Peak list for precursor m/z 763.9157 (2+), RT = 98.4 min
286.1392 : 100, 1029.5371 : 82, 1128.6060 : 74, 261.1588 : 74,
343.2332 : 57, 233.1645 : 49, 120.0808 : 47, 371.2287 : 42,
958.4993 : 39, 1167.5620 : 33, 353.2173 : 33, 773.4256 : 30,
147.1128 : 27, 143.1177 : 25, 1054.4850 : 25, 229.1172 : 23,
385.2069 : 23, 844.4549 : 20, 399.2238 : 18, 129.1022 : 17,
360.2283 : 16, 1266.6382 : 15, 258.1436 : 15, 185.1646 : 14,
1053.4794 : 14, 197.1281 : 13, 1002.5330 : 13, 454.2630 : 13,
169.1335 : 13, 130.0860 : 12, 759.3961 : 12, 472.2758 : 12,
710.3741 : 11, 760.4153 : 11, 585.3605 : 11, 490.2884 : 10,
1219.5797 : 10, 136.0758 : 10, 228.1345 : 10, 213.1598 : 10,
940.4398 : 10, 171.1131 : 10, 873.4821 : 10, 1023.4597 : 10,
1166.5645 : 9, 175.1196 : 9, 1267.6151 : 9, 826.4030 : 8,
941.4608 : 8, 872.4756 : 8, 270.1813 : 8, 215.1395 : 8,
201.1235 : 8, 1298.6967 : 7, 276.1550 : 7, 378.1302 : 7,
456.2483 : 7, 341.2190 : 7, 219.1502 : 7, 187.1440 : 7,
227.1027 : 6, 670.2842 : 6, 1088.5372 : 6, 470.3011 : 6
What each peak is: 147.11 is y(1); 343.23 is y(3); 472.28 is y(4); 585.36 is y(5); 773.43 is y(7); 844.45 is y(8); 958.50 is y(9); 1029.54 is y(10); 1128.61 is y(11); 229.12 is b(2); 286.14 is b(3); 399.22 is b(4); 129.10 is y(1)-H2O; 130.09 is y(1)-NH3; 454.26 is y(4)-H2O; 1167.56 is b(12)-NH3; 201.12 is a(2); 258.14 is a(3); 371.23 is a(4); 143.12 is int GI-CO; 169.13 is int PV-CO; 171.11 is int GI; 185.16 is int IV-CO; 197.13 is int PV; 213.16 is int IV; 227.10 is int EP; 270.18 is int GIV; 341.22 is int GIVA; 385.21 is int DGIV
Putative peptide: LDGIVANAGMLEPVK (0.99)
Matched intensity: 60%
Bond coverage: 11 of 14
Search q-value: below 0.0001

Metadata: Cleaved with trypsin. Fragmentation mode: HCD.